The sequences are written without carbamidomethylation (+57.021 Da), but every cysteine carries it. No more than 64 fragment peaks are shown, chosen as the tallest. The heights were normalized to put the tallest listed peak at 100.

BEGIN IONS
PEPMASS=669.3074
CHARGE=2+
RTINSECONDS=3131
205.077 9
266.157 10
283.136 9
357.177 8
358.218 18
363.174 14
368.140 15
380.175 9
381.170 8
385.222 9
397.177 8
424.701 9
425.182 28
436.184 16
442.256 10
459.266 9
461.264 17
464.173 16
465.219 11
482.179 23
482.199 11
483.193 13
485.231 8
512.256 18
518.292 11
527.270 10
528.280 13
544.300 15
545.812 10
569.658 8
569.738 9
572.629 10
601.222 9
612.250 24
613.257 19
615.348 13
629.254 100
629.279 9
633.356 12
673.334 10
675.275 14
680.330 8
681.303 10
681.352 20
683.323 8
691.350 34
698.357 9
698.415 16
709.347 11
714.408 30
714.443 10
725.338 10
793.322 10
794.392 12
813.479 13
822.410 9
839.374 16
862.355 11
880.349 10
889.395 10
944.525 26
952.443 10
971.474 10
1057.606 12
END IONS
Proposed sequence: LMLTSYFGGYGE
Match confidence: fair
Observed mass: 1336.600 Da
Peak annotations: 629.25: y6 | 691.35: b6-H2O | 482.18: y5 | 358.22: b3 | 464.17: y5-H2O | 368.14: y3 | 528.28: b5-H2O | 709.35: b6 | 952.44: b9-H2O | 459.27: b4 | 205.08: y2

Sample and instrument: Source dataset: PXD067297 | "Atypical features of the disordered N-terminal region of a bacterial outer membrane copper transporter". The sample material stems from Caulobacter vibrioides NA1000. Conditions of this sample: strain: NA1000; medium: PYE. The peptides come from proteins digested with trypsin. The mass spectrometer was timsTOF Pro.